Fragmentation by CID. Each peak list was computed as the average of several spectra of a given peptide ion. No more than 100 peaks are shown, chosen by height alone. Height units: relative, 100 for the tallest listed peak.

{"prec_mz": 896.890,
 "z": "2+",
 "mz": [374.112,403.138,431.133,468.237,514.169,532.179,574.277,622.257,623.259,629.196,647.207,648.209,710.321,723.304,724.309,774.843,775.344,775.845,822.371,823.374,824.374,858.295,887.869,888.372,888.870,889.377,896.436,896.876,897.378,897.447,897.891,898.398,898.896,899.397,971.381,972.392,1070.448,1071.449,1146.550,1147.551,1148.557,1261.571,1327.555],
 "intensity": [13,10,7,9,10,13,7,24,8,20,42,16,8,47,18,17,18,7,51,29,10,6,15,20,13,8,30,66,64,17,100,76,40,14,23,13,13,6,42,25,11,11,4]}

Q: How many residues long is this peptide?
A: A total of 17 residues.

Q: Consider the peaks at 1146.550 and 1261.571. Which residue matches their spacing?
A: The distance between the peaks is 115.021, which fits the residue mass of aspartate (D), 115.027.

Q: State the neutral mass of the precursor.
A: Take the m/z, subtract 1.00728, multiply what remains by 2, and you get 1791.765 Da.

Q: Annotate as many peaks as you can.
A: y6 622.257, y7 +T 723.304, y8 +V 822.371, y9²⁺ +I 468.237, y11 +PN 1146.550, y12 +D 1261.571, y14²⁺ +GT 710.321, y15²⁺ +E 774.843, b3 +DEE 374.112, b4 +G 431.133, b5 +T 532.179, b6 +D 647.207, b8 +PN 858.295, b9 +I 971.381, b10 +V 1070.448, b5-H2O 514.169, b6-H2O 629.196, a4 403.138, parent-H2O²⁺ 887.869, parent-NH3²⁺ 888.372, parent²⁺ 896.876, y6 iso1 623.259, b6 iso1 648.209, y7 iso1 724.309, y15²⁺ iso1 775.344, y15²⁺ iso2 775.845, y8 iso1 823.374, y8 iso2 824.374, parent-NH3²⁺ iso1 888.870, parent-NH3²⁺ iso2 889.377, parent²⁺ iso1 897.378, parent²⁺ iso2 897.891, parent²⁺ iso3 898.398, b9 iso1 972.392, b10 iso1 1071.449, y11 iso1 1147.551, y11 iso2 1148.557

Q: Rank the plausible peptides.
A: DEEGTDPNIVTGSDSEK
Conf.: 99%
Could also be: n/a

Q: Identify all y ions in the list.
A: y6, y7, y8, y9, y11, y12, y14 and y15.